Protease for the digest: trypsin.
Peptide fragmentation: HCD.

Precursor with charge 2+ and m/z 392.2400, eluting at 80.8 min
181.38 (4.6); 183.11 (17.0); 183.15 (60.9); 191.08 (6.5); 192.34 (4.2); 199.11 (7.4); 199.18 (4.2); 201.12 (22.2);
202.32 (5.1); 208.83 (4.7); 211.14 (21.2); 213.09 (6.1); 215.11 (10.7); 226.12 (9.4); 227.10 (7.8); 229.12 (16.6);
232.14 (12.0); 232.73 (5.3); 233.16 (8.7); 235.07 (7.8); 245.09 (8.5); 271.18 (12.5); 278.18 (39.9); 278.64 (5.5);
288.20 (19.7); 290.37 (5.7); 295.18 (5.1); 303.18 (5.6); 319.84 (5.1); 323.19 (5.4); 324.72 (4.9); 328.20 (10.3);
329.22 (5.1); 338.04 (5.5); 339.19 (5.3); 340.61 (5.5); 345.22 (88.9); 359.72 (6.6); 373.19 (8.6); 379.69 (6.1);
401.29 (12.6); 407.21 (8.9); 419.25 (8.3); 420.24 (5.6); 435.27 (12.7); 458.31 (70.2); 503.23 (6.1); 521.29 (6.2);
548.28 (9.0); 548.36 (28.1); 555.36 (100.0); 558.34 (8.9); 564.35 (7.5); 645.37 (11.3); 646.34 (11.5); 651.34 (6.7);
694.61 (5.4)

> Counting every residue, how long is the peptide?
It contains 7 residues.

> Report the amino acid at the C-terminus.
Arginine (R)

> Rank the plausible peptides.
LDPIIGR
ID confidence: 0.95

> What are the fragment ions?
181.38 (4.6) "?"; 183.11 (17.0) "?"; 183.15 (60.9) "int PI-CO"; 191.08 (6.5) "?"; 192.34 (4.2) "?"; 199.11 (7.4) "?"; 199.18 (4.2) "?"; 201.12 (22.2) "a2";
202.32 (5.1) "?"; 208.83 (4.7) "?"; 211.14 (21.2) "int PI"; 213.09 (6.1) "int DP"; 215.11 (10.7) "y2-NH3"; 226.12 (9.4) "?"; 227.10 (7.8) "?"; 229.12 (16.6) "b2";
232.14 (12.0) "y2"; 232.73 (5.3) "?"; 233.16 (8.7) "?"; 235.07 (7.8) "?"; 245.09 (8.5) "?"; 271.18 (12.5) "?"; 278.18 (39.9) "y5++"; 278.64 (5.5) "?";
288.20 (19.7) "?"; 290.37 (5.7) "?"; 295.18 (5.1) "?"; 303.18 (5.6) "?"; 319.84 (5.1) "?"; 323.19 (5.4) "?"; 324.72 (4.9) "?"; 328.20 (10.3) "y3-NH3";
329.22 (5.1) "?"; 338.04 (5.5) "?"; 339.19 (5.3) "?"; 340.61 (5.5) "?"; 345.22 (88.9) "y3"; 359.72 (6.6) "?"; 373.19 (8.6) "?"; 379.69 (6.1) "?";
401.29 (12.6) "?"; 407.21 (8.9) "?"; 419.25 (8.3) "?"; 420.24 (5.6) "?"; 435.27 (12.7) "?"; 458.31 (70.2) "y4"; 503.23 (6.1) "?"; 521.29 (6.2) "?";
548.28 (9.0) "?"; 548.36 (28.1) "?"; 555.36 (100.0) "y5"; 558.34 (8.9) "?"; 564.35 (7.5) "?"; 645.37 (11.3) "?"; 646.34 (11.5) "?"; 651.34 (6.7) "?";
694.61 (5.4) "?"

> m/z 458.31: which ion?
m/z 458.31 = y4; the last 4 residues (IIGR), charge 1+.

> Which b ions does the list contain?
b2.

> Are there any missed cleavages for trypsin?
No missed cleavages.